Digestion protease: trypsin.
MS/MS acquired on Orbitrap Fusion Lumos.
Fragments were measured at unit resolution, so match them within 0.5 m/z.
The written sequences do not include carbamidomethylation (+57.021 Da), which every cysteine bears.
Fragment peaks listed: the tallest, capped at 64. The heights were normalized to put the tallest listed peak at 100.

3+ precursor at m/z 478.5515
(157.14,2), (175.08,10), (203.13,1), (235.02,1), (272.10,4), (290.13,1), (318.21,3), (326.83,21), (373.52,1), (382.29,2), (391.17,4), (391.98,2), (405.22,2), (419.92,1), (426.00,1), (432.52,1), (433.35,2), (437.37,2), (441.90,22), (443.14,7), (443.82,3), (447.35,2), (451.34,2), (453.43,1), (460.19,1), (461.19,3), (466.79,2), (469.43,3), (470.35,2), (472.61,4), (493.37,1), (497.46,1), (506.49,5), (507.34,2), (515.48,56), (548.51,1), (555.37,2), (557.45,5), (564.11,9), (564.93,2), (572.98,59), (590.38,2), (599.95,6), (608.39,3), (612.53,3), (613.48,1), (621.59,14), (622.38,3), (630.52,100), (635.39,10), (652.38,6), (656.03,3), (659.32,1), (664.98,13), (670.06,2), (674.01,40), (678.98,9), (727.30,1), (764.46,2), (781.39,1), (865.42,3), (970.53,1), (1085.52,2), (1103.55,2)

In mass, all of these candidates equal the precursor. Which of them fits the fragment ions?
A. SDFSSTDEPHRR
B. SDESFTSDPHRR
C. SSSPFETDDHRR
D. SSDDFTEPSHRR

Option D. Matched b and y ions per candidate: 9 for A, 7 for B, 7 for C and 15 for D.

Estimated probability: 99%
Annotation:
* 652.38 = y5+
* 326.83 = y5++
* 391.17 = y6++ +E
* 441.90 = y7++ +T
* 515.48 = y8++ +F
* 572.98 = y9++ +D
* 674.01 = y11++ +SD
* 405.22 = b4+
* 865.42 = y7-NH3+
* 664.98 = y11-H2O++
* 272.10 = b3-H2O+
* 1085.52 = b10-H2O+
* 175.08 = y1+ or b2+
* 564.11 = y9-H2O++ or y9-NH3++
* 630.52 = y10++ or b11++
* 635.39 = y5-NH3+ or b6-H2O+
* 472.61 = p-H2O+++